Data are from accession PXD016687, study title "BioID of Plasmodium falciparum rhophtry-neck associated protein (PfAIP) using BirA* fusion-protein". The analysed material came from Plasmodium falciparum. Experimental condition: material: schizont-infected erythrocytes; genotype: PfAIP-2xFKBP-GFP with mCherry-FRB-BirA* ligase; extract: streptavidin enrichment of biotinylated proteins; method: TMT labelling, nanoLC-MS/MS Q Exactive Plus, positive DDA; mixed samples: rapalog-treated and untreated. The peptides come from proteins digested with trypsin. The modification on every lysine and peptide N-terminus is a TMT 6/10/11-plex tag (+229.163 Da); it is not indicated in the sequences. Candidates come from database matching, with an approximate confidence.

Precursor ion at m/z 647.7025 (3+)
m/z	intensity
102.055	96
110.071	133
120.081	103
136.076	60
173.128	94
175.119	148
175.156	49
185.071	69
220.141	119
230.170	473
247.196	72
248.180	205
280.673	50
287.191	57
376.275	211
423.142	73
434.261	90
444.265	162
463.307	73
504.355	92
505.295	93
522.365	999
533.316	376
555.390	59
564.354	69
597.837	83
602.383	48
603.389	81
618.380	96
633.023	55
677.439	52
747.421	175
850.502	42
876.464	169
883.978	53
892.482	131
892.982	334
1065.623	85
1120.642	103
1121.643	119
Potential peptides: {"GFALEEPTTFSKR": 0.99}
Elemental formula: C83[13C]8H143N19[15N]2O25
Monoisotopic mass: 1940.0773 Da
Mass error: +4.3 ppm
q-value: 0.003
Specificity: one end was not made by the enzyme
Order not shown by the fragments: P7-K12
Fragment matches: immonium E (102.06), immonium F (120.08), y1 (175.12), tag ion (230.17), b1 (287.19), b2 (434.26), b3 (505.30), y7++ (533.32), y8++ (597.84), y3-NH3 (602.38), b4 (618.38), b5 (747.42), y5-NH3 (850.50), b6 (876.46), y7 (1065.62)